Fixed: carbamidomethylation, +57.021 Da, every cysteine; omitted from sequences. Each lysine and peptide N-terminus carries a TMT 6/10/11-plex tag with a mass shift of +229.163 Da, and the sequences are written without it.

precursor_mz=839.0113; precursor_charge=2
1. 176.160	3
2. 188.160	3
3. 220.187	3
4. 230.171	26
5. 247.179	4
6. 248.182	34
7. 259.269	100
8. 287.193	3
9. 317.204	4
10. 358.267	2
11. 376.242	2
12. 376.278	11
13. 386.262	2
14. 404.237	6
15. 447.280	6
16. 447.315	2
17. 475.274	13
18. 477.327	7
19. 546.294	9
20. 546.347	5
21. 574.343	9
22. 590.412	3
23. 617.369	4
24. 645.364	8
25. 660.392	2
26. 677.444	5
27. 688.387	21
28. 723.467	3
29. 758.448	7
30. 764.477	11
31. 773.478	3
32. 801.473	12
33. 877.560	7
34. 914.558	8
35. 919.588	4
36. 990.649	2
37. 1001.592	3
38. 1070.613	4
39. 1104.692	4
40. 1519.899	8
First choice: GVCVIPVYLAK, probability 0.90
Modifications: only the fixed ones; Organism: Bacillus subtilis; Precursor neutral mass: 1676.008 Da; Order not fixed by the main ion series: P6-V7, Y8-L9
Peak assignments:
230.17	intact tag
287.19	b1
358.27	a2
376.28	y1
386.26	b2
447.32	y2
546.29	b3
617.37	a4
645.36	b4
723.47	y4
758.45	b5
919.59	y6

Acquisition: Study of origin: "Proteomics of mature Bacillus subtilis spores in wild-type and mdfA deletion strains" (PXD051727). Source species: Bacillus subtilis PY79. Sample conditions: strain: PY79; material: mature spores; extract: high pH reversed-phase peptide fraction; fraction: 8. Proteins were subjected to digestion with trypsin. The mass spectrometer was Orbitrap Fusion.